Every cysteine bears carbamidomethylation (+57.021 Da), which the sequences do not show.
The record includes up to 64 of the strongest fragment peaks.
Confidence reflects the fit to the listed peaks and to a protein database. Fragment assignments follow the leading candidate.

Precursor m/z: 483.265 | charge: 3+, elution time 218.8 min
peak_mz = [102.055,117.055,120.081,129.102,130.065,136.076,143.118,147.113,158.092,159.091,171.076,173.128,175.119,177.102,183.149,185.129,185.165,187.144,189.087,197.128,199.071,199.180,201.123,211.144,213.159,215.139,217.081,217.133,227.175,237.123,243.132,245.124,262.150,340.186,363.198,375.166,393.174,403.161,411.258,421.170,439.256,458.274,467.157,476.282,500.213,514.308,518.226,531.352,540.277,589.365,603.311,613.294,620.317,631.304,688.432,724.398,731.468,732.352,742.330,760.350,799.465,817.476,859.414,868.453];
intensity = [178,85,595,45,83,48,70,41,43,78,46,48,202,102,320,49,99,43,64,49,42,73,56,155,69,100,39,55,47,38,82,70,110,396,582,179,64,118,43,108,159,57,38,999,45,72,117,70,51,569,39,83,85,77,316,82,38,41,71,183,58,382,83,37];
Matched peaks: y4 at 476.282; imm F at 120.081; y3 at 363.198; y5 at 589.365; internal-PIE at 340.186; y7 at 817.476; internal-PI-CO at 183.149; y6 at 688.432; y1 at 175.119; b7 at 760.350; a1 at 102.055; internal-PIEV at 439.256; internal-PI at 211.144; b4-H2O at 403.161; b5 at 518.226; y2 at 262.150; b4 at 421.170; internal-LT at 215.139; internal-VL-CO at 185.165; b6-H2O at 613.294; b8 at 859.414; internal-IE at 243.132; b6 at 631.304; internal-LL-CO at 199.180; y9(2+) at 514.308; y2-NH3 at 245.124; internal-VL at 213.159; a2 at 189.087; a4 at 393.174; y7-H2O at 799.465; y4-H2O at 458.274; internal-LT-H2O at 197.128; internal-LL at 227.175; b5-H2O at 500.213; internal-LT-CO at 187.144; y1-NH3 at 158.092; b2-H2O at 199.071; a7 at 732.352; a6 at 603.311; b2 at 217.081
Proposed peptide: ESGFPIEVLLTSR (99%)
Modifications: none | Molecular formula: C65H106N16O21 | Precursor neutral mass: 1446.773 Da | Order taken from the database: E1-S2, G3-F4

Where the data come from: Experimental condition: organism: Synechococcus; treatment: uninfected. The sample was digested using trypsin. Run on Q Exactive, fragmented with HCD.